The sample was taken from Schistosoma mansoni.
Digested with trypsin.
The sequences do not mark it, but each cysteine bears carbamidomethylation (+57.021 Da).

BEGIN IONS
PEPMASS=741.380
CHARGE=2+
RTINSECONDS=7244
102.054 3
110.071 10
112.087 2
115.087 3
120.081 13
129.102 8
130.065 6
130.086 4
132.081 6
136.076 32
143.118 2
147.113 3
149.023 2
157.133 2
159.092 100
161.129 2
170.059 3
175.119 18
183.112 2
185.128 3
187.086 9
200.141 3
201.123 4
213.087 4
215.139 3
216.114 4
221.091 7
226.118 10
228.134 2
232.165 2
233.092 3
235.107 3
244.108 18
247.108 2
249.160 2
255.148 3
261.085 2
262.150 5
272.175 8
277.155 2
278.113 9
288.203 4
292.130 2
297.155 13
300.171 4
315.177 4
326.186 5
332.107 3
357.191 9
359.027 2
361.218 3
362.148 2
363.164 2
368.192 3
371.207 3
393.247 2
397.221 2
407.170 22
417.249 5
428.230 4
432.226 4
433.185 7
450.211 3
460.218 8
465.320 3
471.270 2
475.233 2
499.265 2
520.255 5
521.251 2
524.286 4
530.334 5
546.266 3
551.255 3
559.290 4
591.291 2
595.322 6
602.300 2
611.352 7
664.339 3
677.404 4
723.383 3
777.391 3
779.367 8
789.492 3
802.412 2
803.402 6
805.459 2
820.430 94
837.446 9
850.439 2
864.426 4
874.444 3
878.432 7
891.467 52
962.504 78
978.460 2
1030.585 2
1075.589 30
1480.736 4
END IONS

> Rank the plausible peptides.
YGWLAAPQAYVSR (prob. 99%)

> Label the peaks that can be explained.
112.087: R-NH3 immonium | 136.076: Y immonium | 157.133: int. LA-CO | 159.092: W immonium | 175.119: y1 | 185.128: int. LA | 216.114: int. GW-CO | 221.091: b2 | 226.118: int. PQ | 235.107: int. AY | 244.108: int. GW | 262.150: y2 | 272.175: int. WL-CO | 297.155: int. APQ | 300.171: int. WL | 357.191: int. GWL | 361.218: y3 | 363.164: int. QAY | 368.192: int. AAPQ | 371.207: int. WLA | 407.170: b3 | 428.230: int. GWLA | 460.218: int. PQAY | 520.255: b4 | 524.286: y4 | 559.290: int. PQAYV | 591.291: b5 | 595.322: y5 | 723.383: y6 | 802.412: y7-H2O | 803.402: y7-NH3 | 820.430: y7 | 874.444: y8-NH3 | 891.467: y8 | 962.504: y9 | 1075.589: y10